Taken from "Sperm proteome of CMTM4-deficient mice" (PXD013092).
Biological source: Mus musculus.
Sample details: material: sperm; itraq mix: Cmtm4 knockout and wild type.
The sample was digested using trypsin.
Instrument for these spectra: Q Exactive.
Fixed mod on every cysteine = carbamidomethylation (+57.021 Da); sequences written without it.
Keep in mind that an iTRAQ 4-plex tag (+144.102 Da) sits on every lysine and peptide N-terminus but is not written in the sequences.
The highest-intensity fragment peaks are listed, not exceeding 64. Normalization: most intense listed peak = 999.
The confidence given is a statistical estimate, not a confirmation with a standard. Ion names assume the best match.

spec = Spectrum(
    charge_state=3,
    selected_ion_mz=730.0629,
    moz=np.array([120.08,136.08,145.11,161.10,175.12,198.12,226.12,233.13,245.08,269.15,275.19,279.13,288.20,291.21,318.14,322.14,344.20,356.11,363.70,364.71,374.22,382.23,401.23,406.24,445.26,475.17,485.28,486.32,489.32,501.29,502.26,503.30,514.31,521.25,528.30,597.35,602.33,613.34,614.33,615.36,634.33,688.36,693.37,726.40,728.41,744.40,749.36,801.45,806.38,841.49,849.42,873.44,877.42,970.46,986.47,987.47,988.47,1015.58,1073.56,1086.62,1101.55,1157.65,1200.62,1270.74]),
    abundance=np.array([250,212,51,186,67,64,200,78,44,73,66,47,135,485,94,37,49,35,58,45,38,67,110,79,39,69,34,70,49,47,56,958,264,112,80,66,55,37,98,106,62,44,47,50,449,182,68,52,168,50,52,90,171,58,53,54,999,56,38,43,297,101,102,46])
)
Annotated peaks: Imm-F at 120.08, cleaved tag at 145.11, internal PQ-CO at 198.12, internal PQ at 226.12, internal ED at 245.08, y1 at 291.21, b2 at 344.20, y5 2+ at 364.71, b3 at 401.23, y2 at 406.24, internal TEED at 475.17, y3-H2O at 485.28, a4 at 486.32, y3 at 503.30, b4 at 514.31, b5-H2O at 597.35, y4-H2O at 613.34, y4-NH3 at 614.33, b5 at 615.36, b6-H2O at 726.40, y5 at 728.41, b6 at 744.40, y6 at 841.49, b7 at 873.44, b8-H2O at 970.46, b8 at 988.47, a9 at 1073.56, b9 at 1101.55, b10 at 1200.62
Hits:
1. AQGLTEEDIVFLPQPDK [0.99]
Monoisotopic mass: 2187.1667 Da; Precursor mass error: +0.1 ppm; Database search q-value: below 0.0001; Source protein: Prostaglandin-H2 D-isomerase (Ptgds, O09114); Precursor neutral mass: 2187.167 Da